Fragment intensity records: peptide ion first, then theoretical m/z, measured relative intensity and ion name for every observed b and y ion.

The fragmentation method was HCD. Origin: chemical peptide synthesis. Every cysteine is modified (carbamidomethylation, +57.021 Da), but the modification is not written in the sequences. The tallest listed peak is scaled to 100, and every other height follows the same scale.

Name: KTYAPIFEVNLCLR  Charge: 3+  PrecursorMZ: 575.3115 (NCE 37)
• 175.1190 25 y1+
• 230.1499 2 b2+
• 281.1552 4 b5++
• 288.2030 13 y2+
• 393.2133 4 b3+
• 448.2337 38 y3+
• 464.2504 38 b4+
• 561.3177 47 y4+
• 674.3872 50 b6+
• 675.3607 100 y5+
• 774.4291 46 y6+
• 821.4556 15 b7+
• 903.4717 25 y7+
• 950.4982 14 b8+
• 1050.5400 16 y8+
• 1163.6241 2 y9+

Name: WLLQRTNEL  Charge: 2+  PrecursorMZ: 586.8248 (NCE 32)
• 132.1019 4 y1+
• 300.1707 18 b2+
• 399.7347 2 b6++
• 413.2547 2 b3+
• 632.3362 7 y5+
• 697.4144 2 b5+
• 760.3948 32 y6+
• 798.4621 2 b6+
• 873.4789 100 y7+
• 912.5050 5 b7+
• 986.5629 33 y8+
• 1041.5476 6 b8+

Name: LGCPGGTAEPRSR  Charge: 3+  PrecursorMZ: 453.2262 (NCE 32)
• 171.1128 3 b2+
• 175.1190 1 y1+
• 258.1561 9 y4++
• 331.1435 8 b3+
• 408.7198 1 y7++
• 437.2305 4 y8++
• 465.7412 16 y9++
• 514.2676 100 y10++
• 594.2830 7 y11++
• 622.7936 19 y12++
• 930.4752 1 y9+

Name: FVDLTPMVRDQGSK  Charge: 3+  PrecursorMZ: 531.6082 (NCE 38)
• 147.1128 16 y1+
• 234.1448 8 y2+
• 247.1441 16 b2+
• 291.1663 7 y3+
• 362.1711 11 b3+
• 419.2249 13 y4+
• 460.7346 4 y8++
• 509.2609 93 y9++
• 534.2518 4 y5+
• 559.7848 27 y10++
• 616.3268 4 y11++
• 673.8403 11 y12++
• 690.3529 8 y6+
• 723.3745 2 y13++
• 789.4213 12 y7+
• 920.4619 16 y8+
• 1017.5146 100 y9+
• 1118.5623 12 y10+

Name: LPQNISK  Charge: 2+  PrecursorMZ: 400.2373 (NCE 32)
• 147.1128 10 y1+
• 211.1441 3 b2+
• 234.1448 14 y2+
• 343.6952 100 y6++
• 347.2289 4 y3+
• 453.2456 16 b4+
• 461.2718 16 y4+
• 589.3304 20 y5+
• 686.3832 38 y6+

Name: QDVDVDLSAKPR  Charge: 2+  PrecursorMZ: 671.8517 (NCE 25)
• 175.1190 5 y1+
• 244.0928 47 b2+
• 272.1717 50 y2+
• 336.2136 4 y6++
• 343.1612 35 b3+
• 393.7271 5 y7++
• 400.2667 18 y3+
• 443.2613 20 y8++
• 458.1881 29 b4+
• 471.3038 19 y4+
• 500.7747 14 y9++
• 550.3090 56 y10++
• 557.2566 14 b5+
• 558.3358 50 y5+
• 607.8224 14 y11++
• 671.4199 52 y6+
• 785.3676 8 b7+
• 786.4468 100 y7+
• 872.3996 3 b8+
• 885.5153 42 y8+
• 943.4367 4 b9+
• 1000.5422 67 y9+
• 1071.5317 5 b10+
• 1099.6106 32 y10+
• 1214.6376 7 y11+

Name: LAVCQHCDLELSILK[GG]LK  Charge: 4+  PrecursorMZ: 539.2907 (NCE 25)
• 147.1128 7 y1+
• 185.1284 23 b2+
• 260.1969 18 y2+
• 284.1969 4 b3+
• 308.2130 15 y4++
• 364.7551 8 y5++
• 408.2711 6 y6++
• 464.8131 4 y7++
• 492.7049 6 b8++
• 502.3347 64 y3+
• 549.2469 12 b9++
• 613.7682 65 b10++
• 615.4188 100 y4+
• 632.3220 3 b15+++
• 670.3103 21 b11++
• 681.0238 7 y16+++
• 713.8263 25 b12++
• 728.5029 25 y5+
• 815.5349 29 y6+
• 928.6190 4 y7+
• 984.4026 2 b8+
• 1057.6616 2 y8+
• 1097.4867 5 b9+
• 1226.5293 9 b10+

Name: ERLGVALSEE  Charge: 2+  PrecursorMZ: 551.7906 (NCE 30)
• 148.0604 65 y1+
• 277.1030 17 y2+
• 286.1510 5 b2+
• 313.6847 5 b6++
• 364.1351 28 y3+
• 370.2267 5 b7++
• 399.2350 3 b3+
• 413.7427 8 b8++
• 477.2191 7 y4+
• 548.2562 4 y5+
• 555.3250 27 b5+
• 626.3621 60 b6+
• 739.4461 100 b7+
• 826.4781 60 b8+
• 955.5208 49 b9+

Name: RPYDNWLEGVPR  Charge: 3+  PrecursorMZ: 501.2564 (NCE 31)
• 136.5895 1 y2++
• 175.1190 10 y1+
• 254.1611 4 b2+
• 272.1717 14 y2+
• 335.6978 1 y6++
• 371.2401 3 y3+
• 416.6905 5 b6++
• 417.2245 3 b3+
• 428.2616 54 y4+
• 473.2325 2 b7++
• 532.2514 12 b4+
• 557.3042 100 y5+
• 646.2944 42 b5+
• 670.3882 25 y6+
• 832.3737 51 b6+
• 945.4577 6 b7+
• 1131.5217 1 b9+

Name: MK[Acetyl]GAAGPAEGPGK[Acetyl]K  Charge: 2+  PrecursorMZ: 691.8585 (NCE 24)
• 147.1128 6 y1+
• 302.1533 65 b2+
• 317.2183 1 y2+
• 359.1747 19 b3+
• 430.2119 30 b4+
• 471.2926 7 y4+
• 501.2490 28 b5+
• 528.3140 20 y5+
• 541.2855 3 y12++
• 558.2704 14 b6+
• 618.8057 1 b13++
• 626.3383 23 y13++
• 657.3566 7 y6+
• 726.3604 3 b8+
• 728.3937 1 y7+
• 825.4465 32 y8+
• 855.4029 9 b9+
• 882.4680 65 y9+
• 912.4244 4 b10+
• 953.5051 45 y10+
• 1024.5422 12 y11+
• 1081.5636 100 y12+
• 1236.6041 4 b13+
• 1251.6692 2 y13+

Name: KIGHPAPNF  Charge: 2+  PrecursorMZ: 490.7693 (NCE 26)
• 166.0863 10 y1+
• 242.1863 4 b2+
• 280.1292 7 y2+
• 299.2078 2 b3+
• 302.6819 3 b6++
• 351.2083 6 b7++
• 377.1819 100 y3+
• 408.2298 46 b8++
• 436.2667 52 b4+
• 448.2191 4 y4+
• 533.3195 3 b5+
• 545.2719 40 y5+
• 604.3566 81 b6+
• 682.3307 2 y6+
• 701.4093 3 b7+
• 739.3522 13 y7+
• 815.4523 12 b8+
• 852.4363 10 y8+

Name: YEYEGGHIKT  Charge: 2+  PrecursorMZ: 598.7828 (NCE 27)
• 120.0655 2 y1+
• 248.1605 15 y2+
• 293.1132 81 b2+
• 361.2445 4 y3+
• 452.7298 15 y8++
• 456.1765 9 b3+
• 498.3035 2 y4+
• 517.2511 4 y9++
• 539.2536 13 b9++
• 555.3250 2 y5+
• 585.2191 4 b4+
• 612.3464 26 y6+
• 741.3890 28 y7+
• 836.3210 8 b7+
• 904.4523 100 y8+
• 949.4050 12 b8+
• 1033.4949 18 y9+
• 1077.5000 2 b9+

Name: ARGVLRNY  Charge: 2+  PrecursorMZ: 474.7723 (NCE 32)
• 182.0812 11 y1+
• 228.1455 17 b2+
• 296.1241 8 y2+
• 327.2139 45 b6++
• 384.2354 49 b4+
• 439.2538 14 y7++
• 452.2252 10 y3+
• 497.3195 39 b5+
• 565.3093 21 y4+
• 664.3777 7 y5+
• 721.3992 100 y6+